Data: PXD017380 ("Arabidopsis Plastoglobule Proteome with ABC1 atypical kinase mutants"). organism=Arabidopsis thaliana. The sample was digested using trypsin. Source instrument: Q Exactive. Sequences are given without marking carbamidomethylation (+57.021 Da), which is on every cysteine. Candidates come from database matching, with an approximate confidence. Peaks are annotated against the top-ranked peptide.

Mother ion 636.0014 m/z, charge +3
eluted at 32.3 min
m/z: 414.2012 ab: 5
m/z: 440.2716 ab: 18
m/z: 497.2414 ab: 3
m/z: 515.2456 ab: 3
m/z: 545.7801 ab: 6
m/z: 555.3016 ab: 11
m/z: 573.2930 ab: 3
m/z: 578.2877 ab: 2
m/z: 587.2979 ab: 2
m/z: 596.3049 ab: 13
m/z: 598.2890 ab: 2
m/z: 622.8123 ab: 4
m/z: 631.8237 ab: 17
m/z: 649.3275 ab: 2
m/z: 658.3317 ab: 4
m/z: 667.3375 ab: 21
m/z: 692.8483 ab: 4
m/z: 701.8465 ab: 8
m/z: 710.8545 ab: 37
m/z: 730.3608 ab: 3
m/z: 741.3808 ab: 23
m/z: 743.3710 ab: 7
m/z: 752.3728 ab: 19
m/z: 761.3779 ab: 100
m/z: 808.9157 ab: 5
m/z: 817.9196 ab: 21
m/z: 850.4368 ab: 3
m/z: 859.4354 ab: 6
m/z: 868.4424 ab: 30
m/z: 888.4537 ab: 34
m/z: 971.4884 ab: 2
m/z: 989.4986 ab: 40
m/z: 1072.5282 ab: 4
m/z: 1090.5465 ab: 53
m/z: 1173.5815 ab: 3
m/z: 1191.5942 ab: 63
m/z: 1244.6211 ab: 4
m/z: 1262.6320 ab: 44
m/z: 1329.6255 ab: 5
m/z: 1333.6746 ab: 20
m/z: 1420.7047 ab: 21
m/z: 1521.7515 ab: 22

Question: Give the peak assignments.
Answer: 440.2716 -> y3 +KHR; 555.3016 -> y4 +D; 741.3808 -> y5 +W; 888.4537 -> y6 +F; 989.4986 -> y7 +T; 1090.5465 -> y8 +T; 545.7801 -> y8²⁺; 1191.5942 -> y9 +T; 596.3049 -> y9²⁺; 1262.6320 -> y10 +A; 631.8237 -> y10²⁺; 1333.6746 -> y11 +A; 667.3375 -> y11²⁺; 1420.7047 -> y12 +S; 710.8545 -> y12²⁺; 1521.7515 -> y13 +T; 761.3779 -> y13²⁺; 817.9196 -> y14²⁺ +I; 868.4424 -> y15²⁺ +T; 971.4884 -> y7-H2O; 1072.5282 -> y8-H2O; 1173.5815 -> y9-H2O; 587.2979 -> y9-H2O²⁺; 1244.6211 -> y10-H2O; 622.8123 -> y10-H2O²⁺; 658.3317 -> y11-H2O²⁺; 701.8465 -> y12-H2O²⁺; 752.3728 -> y13-H2O²⁺; 808.9157 -> y14-H2O²⁺; 859.4354 -> y15-H2O²⁺

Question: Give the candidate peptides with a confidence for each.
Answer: GITITSAATTTFWDKHR
ID confidence: very high, 99%